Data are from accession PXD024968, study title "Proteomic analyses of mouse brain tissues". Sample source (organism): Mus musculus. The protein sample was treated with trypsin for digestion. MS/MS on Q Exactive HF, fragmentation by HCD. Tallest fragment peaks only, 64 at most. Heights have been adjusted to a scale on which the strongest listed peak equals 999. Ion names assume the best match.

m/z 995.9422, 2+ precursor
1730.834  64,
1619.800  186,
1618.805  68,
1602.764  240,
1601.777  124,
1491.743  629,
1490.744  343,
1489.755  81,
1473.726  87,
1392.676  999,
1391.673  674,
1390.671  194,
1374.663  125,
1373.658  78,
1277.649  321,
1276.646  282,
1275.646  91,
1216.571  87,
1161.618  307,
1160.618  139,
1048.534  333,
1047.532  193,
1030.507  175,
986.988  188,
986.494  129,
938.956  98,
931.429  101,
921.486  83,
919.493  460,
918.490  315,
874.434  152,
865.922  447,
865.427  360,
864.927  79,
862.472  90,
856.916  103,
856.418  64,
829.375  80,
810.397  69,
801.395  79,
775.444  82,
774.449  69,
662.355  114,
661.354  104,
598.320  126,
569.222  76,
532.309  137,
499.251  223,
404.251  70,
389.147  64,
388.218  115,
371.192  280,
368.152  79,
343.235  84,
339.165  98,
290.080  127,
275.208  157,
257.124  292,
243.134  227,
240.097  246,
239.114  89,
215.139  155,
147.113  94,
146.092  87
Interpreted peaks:
mz,ion
1602.764,y14
1030.507,y9
290.080,b2
931.429,y8
147.113,y1
1216.571,y10
343.235,y3
389.147,b3
Assignment: C[Carbamidomethyl]EVGTNNWVQC[Carbamidomethyl]NDAPVK
Confidence in the match: 90%
Formula: C82H127N25O29S2
Calculated mass: 1989.8673 Da
Error: +1.3 ppm
Explained intensity: 8%
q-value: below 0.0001
Protein match: Myomesin 2 (Myom2, Q14BI5)
Species: Mus musculus
Probably mixed in: LEQQVDDLEGSLEQEKK [z=2] - b2 243.134, y2 275.208, b3 371.192, y3 404.251, b4 499.251, y4 532.309, b5 598.320, y5 661.354, y8 918.490, y9 1047.532, y10 1160.618, y11 1275.646, y12 1390.671